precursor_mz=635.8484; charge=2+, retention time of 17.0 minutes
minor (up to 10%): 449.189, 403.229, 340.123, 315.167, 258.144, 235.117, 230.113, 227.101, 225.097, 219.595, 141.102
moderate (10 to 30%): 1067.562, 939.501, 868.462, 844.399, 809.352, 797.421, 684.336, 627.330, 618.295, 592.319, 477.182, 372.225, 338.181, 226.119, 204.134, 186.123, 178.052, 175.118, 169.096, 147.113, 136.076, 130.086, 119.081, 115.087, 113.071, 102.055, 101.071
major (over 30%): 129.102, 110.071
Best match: [Carbamidomethyl]-RAEVNGLAAQGK
P(correct): 50%
Close rivals: RAE[Carbamidomethyl]VNGLAAQGK 5%; another sequence or form 45%
Measured neutral mass: 1269.682 Da
Fragment assignments (top candidate): Q immonium (101.071), E immonium (102.055), y(1)-H2O (129.102), y(1)-NH3 (130.086), y(1) (147.113), y(2)-H2O (186.123), y(2) (204.134), y(3)-NH3 (315.167), y(4) (403.229), b(5) (627.330), b(6) (684.336), b(7) (797.421), b(8) (868.462), b(9) (939.501), b(10) (1067.562)

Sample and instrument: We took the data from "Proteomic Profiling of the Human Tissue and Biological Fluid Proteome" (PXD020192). The sample derives from Homo sapiens. Peptides were generated by digestion with trypsin. Precursors were fragmented using HCD; instrument: Q Exactive HF.